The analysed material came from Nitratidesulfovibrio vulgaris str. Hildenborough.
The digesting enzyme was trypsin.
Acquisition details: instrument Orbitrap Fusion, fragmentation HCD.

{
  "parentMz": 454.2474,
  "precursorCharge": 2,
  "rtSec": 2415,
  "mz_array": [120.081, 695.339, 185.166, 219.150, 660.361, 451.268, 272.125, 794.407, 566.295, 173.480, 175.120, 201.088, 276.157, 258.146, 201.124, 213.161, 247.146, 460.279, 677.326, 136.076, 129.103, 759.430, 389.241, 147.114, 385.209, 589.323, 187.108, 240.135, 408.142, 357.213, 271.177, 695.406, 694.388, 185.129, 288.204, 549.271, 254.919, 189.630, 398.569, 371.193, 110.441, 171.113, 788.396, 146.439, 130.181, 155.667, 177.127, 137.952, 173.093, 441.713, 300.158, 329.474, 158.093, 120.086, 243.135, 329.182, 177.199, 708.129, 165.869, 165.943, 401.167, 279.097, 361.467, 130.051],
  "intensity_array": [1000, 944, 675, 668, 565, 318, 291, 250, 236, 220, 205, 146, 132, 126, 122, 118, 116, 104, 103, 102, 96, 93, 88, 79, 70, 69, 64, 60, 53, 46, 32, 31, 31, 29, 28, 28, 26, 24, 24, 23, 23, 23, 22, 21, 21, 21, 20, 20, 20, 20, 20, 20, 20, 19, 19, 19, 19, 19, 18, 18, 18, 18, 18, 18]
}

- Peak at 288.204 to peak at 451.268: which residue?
  The difference is 163.064, which corresponds to tyrosine (Y), residue mass 163.063.

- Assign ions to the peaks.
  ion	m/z
Imm-Y	136.076
y1-NH3	158.093
y1	175.120
a2	185.166
b2	213.161
y2-NH3	271.177
y2	288.204
internal EDY	408.142
y3	451.268
y4-NH3	549.271
y4	566.295
y5-H2O	677.326
y5	695.339
y6	794.407

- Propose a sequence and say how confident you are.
  LVEDYLR
Conf.: 99%
Apparently also in the isolation window: FVAEALEK/2 at m/z 453.75, with y1 147.114, b2 247.146, y2 276.157, y3 389.241, y4 460.279, y5 589.323, y6 660.361, y7 759.430